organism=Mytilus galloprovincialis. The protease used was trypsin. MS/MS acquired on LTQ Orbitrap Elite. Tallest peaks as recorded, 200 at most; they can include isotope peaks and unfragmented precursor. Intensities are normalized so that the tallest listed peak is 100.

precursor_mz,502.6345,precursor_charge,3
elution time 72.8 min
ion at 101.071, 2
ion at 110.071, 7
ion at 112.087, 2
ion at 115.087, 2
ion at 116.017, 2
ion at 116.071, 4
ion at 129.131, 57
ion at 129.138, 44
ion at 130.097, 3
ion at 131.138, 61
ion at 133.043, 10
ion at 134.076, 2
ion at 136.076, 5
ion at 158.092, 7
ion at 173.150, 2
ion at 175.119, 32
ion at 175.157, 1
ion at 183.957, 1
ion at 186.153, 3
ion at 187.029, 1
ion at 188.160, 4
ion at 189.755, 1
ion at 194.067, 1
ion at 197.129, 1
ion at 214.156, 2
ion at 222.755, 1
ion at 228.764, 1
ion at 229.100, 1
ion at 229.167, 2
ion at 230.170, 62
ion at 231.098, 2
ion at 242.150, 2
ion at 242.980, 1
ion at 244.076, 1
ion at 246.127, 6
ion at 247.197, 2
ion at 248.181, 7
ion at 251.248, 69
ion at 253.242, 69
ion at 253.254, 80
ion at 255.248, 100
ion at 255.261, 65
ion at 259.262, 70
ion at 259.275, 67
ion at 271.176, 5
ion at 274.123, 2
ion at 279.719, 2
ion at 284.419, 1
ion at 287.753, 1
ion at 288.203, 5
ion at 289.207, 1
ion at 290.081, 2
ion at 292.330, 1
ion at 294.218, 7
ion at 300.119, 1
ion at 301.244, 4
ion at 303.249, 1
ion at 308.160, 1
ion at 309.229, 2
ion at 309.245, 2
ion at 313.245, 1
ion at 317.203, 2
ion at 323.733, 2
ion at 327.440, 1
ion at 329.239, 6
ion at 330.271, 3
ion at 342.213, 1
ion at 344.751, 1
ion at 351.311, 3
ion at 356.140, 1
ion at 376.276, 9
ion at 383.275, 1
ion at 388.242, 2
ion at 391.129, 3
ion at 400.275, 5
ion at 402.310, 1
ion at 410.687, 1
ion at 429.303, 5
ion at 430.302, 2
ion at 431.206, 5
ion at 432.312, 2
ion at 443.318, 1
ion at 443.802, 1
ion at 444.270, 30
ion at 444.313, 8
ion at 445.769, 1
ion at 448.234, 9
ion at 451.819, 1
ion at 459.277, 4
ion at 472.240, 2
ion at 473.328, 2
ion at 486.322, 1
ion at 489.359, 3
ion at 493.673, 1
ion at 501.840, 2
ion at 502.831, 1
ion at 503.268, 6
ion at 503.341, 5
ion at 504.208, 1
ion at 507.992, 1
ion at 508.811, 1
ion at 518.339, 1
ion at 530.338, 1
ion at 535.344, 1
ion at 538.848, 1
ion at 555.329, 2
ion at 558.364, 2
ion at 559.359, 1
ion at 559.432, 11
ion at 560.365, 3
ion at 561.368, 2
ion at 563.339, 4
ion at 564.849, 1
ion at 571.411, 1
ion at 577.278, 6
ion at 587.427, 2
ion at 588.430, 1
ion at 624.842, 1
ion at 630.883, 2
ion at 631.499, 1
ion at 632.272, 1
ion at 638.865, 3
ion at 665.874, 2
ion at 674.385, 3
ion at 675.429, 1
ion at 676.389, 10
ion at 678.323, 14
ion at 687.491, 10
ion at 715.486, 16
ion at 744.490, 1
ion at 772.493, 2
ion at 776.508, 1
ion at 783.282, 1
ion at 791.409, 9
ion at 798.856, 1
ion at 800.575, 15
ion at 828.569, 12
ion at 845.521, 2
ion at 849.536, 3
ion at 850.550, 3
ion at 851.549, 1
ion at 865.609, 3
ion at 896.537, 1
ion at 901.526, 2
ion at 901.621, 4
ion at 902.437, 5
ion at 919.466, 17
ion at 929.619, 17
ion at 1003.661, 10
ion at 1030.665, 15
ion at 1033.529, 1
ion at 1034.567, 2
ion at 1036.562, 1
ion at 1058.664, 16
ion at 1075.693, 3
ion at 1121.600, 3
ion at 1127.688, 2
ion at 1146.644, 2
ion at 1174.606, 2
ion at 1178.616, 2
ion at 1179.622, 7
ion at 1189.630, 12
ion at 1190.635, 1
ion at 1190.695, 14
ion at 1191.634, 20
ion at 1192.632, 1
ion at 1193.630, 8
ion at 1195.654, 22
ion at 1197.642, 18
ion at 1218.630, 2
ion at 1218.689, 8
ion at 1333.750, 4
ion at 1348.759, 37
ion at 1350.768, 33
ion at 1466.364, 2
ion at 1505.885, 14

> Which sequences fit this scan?
(tmt)-K(tmt)QITEC(cam)LR, near certain, 99%

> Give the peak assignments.
101.071 is immonium Q | 112.087 is immonium R-NH3 | 129.131 is reporter ion | 129.138 is reporter ion | 131.138 is reporter ion | 133.043 is immonium C(cam) | 158.092 is y1-NH3 | 175.119 is y1 | 230.170 is tag ion | 271.176 is y2-NH3 | 288.203 is y2 | 289.207 is y2 M+1 | 294.218 is b1^2 | 431.206 is y3-NH3 | 448.234 is y3 | 559.432 is a1 | 577.278 is y4 | 587.427 is b1 | 588.430 is b1 M+1 | 678.323 is y5 | 687.491 is a2 | 715.486 is b2 | 791.409 is y6 | 800.575 is a3 | 828.569 is b3 | 901.621 is a4 | 902.437 is y7-NH3 | 919.466 is y7 | 929.619 is b4 | 1030.665 is a5 | 1058.664 is b5 | 1190.695 is a6 | 1218.689 is b6 | 1505.885 is p

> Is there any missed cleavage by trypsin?
The chain stayed uncut after K1, which makes 1.